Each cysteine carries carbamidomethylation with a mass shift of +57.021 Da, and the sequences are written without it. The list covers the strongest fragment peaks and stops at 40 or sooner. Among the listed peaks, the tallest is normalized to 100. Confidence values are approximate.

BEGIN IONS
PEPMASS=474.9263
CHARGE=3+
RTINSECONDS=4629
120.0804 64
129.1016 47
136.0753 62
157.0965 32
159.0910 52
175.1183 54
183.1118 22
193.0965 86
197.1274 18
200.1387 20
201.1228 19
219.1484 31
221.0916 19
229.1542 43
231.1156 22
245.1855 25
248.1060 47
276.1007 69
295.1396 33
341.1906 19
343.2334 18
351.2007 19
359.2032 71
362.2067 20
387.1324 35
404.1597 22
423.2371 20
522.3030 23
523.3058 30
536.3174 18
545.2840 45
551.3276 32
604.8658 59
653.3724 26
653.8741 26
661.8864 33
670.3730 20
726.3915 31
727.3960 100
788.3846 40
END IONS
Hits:
1) GKPPGVVGWWPSR (prob. 0.90)
Molecular formula: C68H99N19O15
Monoisotopic mass: 1421.7568 Da
Error: +0.2 ppm
Cleavages seen: 5 of 12
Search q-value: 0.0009
Measured neutral mass: 1421.757 Da
Order not shown by the fragments: G1-V6, G8-W9, P11-S12
Peak labels: 175.12 -> y1 +R, 359.20 -> y3 +PS, 545.28 -> y4 +W, 788.38 -> y6 +GW, 536.32 -> b6, 341.19 -> y3-H2O, 351.20 -> internal PPGV, 159.09 -> immonium W

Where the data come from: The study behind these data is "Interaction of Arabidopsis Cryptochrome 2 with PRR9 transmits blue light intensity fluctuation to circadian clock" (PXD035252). Material from Arabidopsis thaliana was analysed. Digestion: trypsin. The mass spectrometer used was Orbitrap Fusion Lumos, with HCD as the fragmentation method.